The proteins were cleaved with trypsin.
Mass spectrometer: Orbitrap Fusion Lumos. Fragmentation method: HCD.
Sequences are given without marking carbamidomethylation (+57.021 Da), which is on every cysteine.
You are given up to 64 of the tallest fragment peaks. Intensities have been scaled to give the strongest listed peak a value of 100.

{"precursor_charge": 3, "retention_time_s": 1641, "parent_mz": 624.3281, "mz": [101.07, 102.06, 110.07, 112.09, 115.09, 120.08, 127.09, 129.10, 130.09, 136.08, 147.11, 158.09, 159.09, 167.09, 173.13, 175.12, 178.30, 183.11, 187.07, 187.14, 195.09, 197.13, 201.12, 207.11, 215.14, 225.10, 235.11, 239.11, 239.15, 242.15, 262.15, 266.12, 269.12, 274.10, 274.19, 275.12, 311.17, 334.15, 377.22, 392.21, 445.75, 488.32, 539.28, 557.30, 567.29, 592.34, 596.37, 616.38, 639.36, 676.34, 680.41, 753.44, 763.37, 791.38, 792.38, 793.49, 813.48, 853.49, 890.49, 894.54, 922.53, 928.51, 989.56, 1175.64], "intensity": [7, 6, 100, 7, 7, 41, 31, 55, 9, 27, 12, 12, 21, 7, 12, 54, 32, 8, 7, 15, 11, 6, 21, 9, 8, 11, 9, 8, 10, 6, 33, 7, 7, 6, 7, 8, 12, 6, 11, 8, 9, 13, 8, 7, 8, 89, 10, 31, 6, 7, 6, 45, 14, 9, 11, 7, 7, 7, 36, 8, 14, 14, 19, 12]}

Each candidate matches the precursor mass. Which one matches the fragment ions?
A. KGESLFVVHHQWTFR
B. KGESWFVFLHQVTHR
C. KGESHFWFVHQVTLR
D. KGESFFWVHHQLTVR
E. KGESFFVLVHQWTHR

The answer is D.

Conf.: secure
Peak labels: imm(H) (110.07), y1 (175.12), y6 (753.44), imm(F) (120.08), y7 (890.49), y5 (616.38), imm(W) (159.09), y8 (989.56), y4 (488.32), y1-NH3 (158.09), y9 (1175.64), y6²⁺ (377.22), y7²⁺ (445.75), imm(Q) (101.07), y2 (274.19), imm(R-NH3) (112.09), GES internal (274.10), imm(E) (102.06)